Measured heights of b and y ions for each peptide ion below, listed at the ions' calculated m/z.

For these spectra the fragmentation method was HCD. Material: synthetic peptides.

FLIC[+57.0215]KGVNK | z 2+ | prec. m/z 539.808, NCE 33
931.539=0.12 [y8] / 818.459=1.00 [b7]
719.391=0.05 [b6] / 705.371=0.82 [y6]
545.341=0.31 [y5] / 534.274=0.02 [b4]
466.273=0.22 [y8²⁺] / 417.246=0.44 [y4]
409.731=0.28 [y7²⁺] / 374.244=0.05 [b3]
360.224=0.05 [y3] / 353.189=0.14 [y6²⁺]
261.160=0.86 [b2] / 147.113=0.13 [y1]

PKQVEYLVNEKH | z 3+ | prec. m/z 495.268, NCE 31
1130.584=0.02 [y9] / 1031.516=0.05 [y8]
902.473=0.08 [y7] / 858.472=0.18 [b7]
745.388=0.24 [b6] / 739.410=0.12 [y6]
693.872=0.10 [y11²⁺] / 629.825=0.06 [y10²⁺]
626.326=0.47 [y5] / 582.325=0.10 [b5]
565.796=0.04 [y9²⁺] / 527.257=0.48 [y4]
453.282=0.06 [b4] / 451.740=0.09 [y7²⁺]
429.740=0.05 [b7²⁺] / 413.214=0.09 [y3]
373.198=0.10 [b6²⁺] / 370.208=0.06 [y6²⁺]
354.214=0.08 [b3] / 313.666=0.16 [y5²⁺]
291.666=0.03 [b5²⁺] / 284.172=0.13 [y2]
264.132=0.07 [y4²⁺] / 226.155=0.18 [b2]
156.077=1.00 [y1]

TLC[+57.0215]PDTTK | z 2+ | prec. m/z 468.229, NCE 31
834.403=0.09 [y7] / 721.319=1.00 [y6]
561.288=0.89 [y5] / 464.235=0.16 [y4]
375.170=0.07 [b3] / 361.163=0.23 [y6²⁺]
349.208=0.24 [y3] / 248.160=0.27 [y2]
215.139=0.39 [b2] / 147.113=0.35 [y1]

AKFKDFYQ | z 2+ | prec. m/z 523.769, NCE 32
900.461=0.29 [b7] / 847.398=0.76 [y6]
737.398=0.14 [b6] / 700.330=0.18 [y5]
590.330=0.06 [b5] / 488.250=0.16 [y7²⁺]
475.303=0.08 [b4] / 450.734=0.04 [b7²⁺]
347.208=0.08 [b3] / 310.140=0.28 [y2]
200.139=0.28 [b2] / 147.076=1.00 [y1]

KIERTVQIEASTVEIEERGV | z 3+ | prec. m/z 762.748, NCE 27
1318.649=0.07 [y12] / 1189.606=0.20 [y11]
1168.668=0.11 [b10] / 1118.569=0.36 [y10]
1097.631=0.14 [b9] / 1079.571=0.13 [y19²⁺]
1031.537=0.30 [y9] / 1023.029=0.13 [y18²⁺]
968.589=0.11 [b8] / 930.489=0.44 [y8]
855.505=0.16 [b7] / 849.475=0.11 [b15²⁺]
831.421=1.00 [y7] / 792.933=0.31 [b14²⁺]
728.412=0.19 [b13²⁺] / 702.378=0.51 [y6]
678.878=0.24 [b12²⁺] / 628.354=0.27 [b11²⁺]
589.294=0.38 [y5] / 584.838=0.54 [b10²⁺]
549.319=0.50 [b9²⁺] / 527.330=0.05 [b4]
484.798=0.25 [b8²⁺] / 465.748=0.04 [y8²⁺]
460.251=0.17 [y4] / 428.256=0.27 [b7²⁺]
331.209=0.07 [y3]

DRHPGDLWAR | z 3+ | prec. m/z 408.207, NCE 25
814.421=0.06 [y7] / 791.379=0.04 [b7]
717.368=0.27 [y6] / 678.295=0.09 [b6]
660.346=0.18 [y5] / 563.268=0.02 [b5]
545.319=0.17 [y4] / 524.752=0.01 [b9²⁺]
489.233=0.01 [b8²⁺] / 476.243=0.01 [y8²⁺]
432.235=0.31 [y3] / 409.194=0.65 [b3]
407.714=1.00 [y7²⁺] / 396.193=0.06 [b7²⁺]
339.651=0.33 [b6²⁺] / 282.138=0.10 [b5²⁺]
273.163=0.02 [y4²⁺] / 272.135=0.19 [b2]
253.627=0.01 [b4²⁺] / 246.156=0.09 [y2]
216.621=0.01 [y3²⁺] / 205.101=0.07 [b3²⁺]
175.119=0.06 [y1]

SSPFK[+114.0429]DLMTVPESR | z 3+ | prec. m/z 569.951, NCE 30
1121.530=0.02 [b9] / 1047.514=0.03 [y9]
1020.482=0.02 [b8] / 932.487=0.02 [y8]
889.441=0.06 [b7] / 819.403=0.10 [y7]
776.357=0.03 [b6] / 767.390=0.10 [y12²⁺]
688.362=0.31 [y6] / 587.315=0.11 [y5]
561.268=0.01 [b9²⁺] / 488.246=1.00 [y4]
391.194=0.04 [y3] / 262.151=0.13 [y2]
244.627=0.20 [y4²⁺] / 175.119=0.04 [y1]
175.071=0.10 [b2]

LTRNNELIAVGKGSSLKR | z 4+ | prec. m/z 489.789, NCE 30
1025.574=0.01 [b9] / 1002.605=0.02 [y10]
954.537=0.03 [b8] / 931.568=0.03 [y9]
841.453=0.29 [b7] / 832.500=0.16 [y8]
775.478=0.03 [y7] / 728.369=0.40 [b6]
647.383=0.27 [y6] / 615.022=0.14 [y17³⁺]
614.890=0.15 [y12²⁺] / 599.326=0.08 [b5]
590.362=0.04 [y5] / 581.339=0.03 [y16³⁺]
558.348=0.69 [y11²⁺] / 503.330=0.02 [y4]
501.806=1.00 [y10²⁺] / 485.283=0.03 [b4]
477.772=0.01 [b8²⁺] / 466.288=0.39 [y9²⁺]
421.230=0.09 [b7²⁺] / 416.754=0.34 [y8²⁺]
416.298=0.01 [y3] / 388.243=0.06 [y7²⁺]
372.568=0.06 [y11³⁺] / 371.240=0.01 [b3]
364.688=0.27 [b6²⁺] / 334.873=0.05 [y10³⁺]
324.195=0.02 [y6²⁺] / 311.194=0.02 [y9³⁺]
303.214=0.01 [y2] / 300.167=0.03 [b5²⁺]
215.139=0.02 [b2] / 186.124=0.10 [b3²⁺]
175.119=0.08 [y1]

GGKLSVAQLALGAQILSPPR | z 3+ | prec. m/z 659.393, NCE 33
1294.748=0.05 [b14] / 1235.747=0.02 [y12]
1166.689=0.06 [b13] / 1122.663=0.14 [y11]
1095.652=0.04 [b12] / 1051.626=0.37 [y10]
1038.631=0.09 [b11] / 938.542=0.88 [y9]
925.547=0.28 [b10] / 881.520=0.20 [y8]
854.509=0.18 [b9] / 810.483=0.39 [y7]
767.459=0.02 [y15²⁺] / 741.425=0.44 [b8]
682.425=0.55 [y6] / 647.878=0.02 [b14²⁺]
613.367=0.17 [b7] / 583.848=0.02 [b13²⁺]
569.341=1.00 [y5] / 548.330=0.02 [b12²⁺]
542.330=0.16 [b6] / 519.819=0.01 [b11²⁺]
463.277=0.09 [b10²⁺] / 456.257=0.89 [y4]
443.261=0.06 [b5] / 427.758=0.14 [b9²⁺]
371.216=0.15 [b8²⁺] / 369.224=0.76 [y3]
356.229=0.09 [b4] / 307.187=0.04 [b7²⁺]
272.172=0.07 [y2] / 243.145=0.05 [b3]
175.119=0.14 [y1]

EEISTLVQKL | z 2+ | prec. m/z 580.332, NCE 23
1030.614=0.02 [y9] / 1028.562=0.03 [b9]
901.572=0.49 [y8] / 900.467=0.08 [b8]
788.488=1.00 [y7] / 772.409=0.07 [b7]
701.456=0.38 [y6] / 673.340=0.07 [b6]
600.408=0.30 [y5] / 560.256=0.02 [b5]
515.811=0.01 [y9²⁺] / 514.785=0.05 [b9²⁺]
487.324=0.43 [y4] / 459.209=0.04 [b4]
451.289=0.20 [y8²⁺] / 394.747=0.05 [y7²⁺]
388.255=0.32 [y3] / 372.177=0.13 [b3]
260.197=0.43 [y2] / 259.092=0.49 [b2]
132.102=0.07 [y1]

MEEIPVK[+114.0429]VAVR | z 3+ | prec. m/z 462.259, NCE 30
882.552=0.49 [y7] / 785.499=0.12 [y6]
699.338=0.02 [b6] / 686.431=0.43 [y5]
627.364=0.02 [y10²⁺] / 600.270=0.08 [b5]
503.217=0.21 [b4] / 498.322=0.08 [y8²⁺]
444.293=0.90 [y4] / 441.780=1.00 [y7²⁺]
393.253=0.03 [y6²⁺] / 390.133=0.55 [b3]
345.224=0.48 [y3] / 343.719=0.15 [y5²⁺]
274.187=0.11 [y2] / 261.090=0.34 [b2]
175.119=0.18 [y1]

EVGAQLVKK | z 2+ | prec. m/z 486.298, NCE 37
842.546=0.03 [y8] / 825.483=0.02 [b8]
743.477=1.00 [y7] / 686.456=0.11 [y6]
615.419=0.21 [y5] / 487.360=0.34 [y4]
421.777=0.10 [y8²⁺] / 374.276=0.33 [y3]
372.242=0.24 [y7²⁺] / 343.732=0.08 [y6²⁺]
308.213=0.03 [y5²⁺] / 286.140=0.04 [b3]
275.208=0.71 [y2] / 229.118=0.12 [b2]
147.113=0.35 [y1]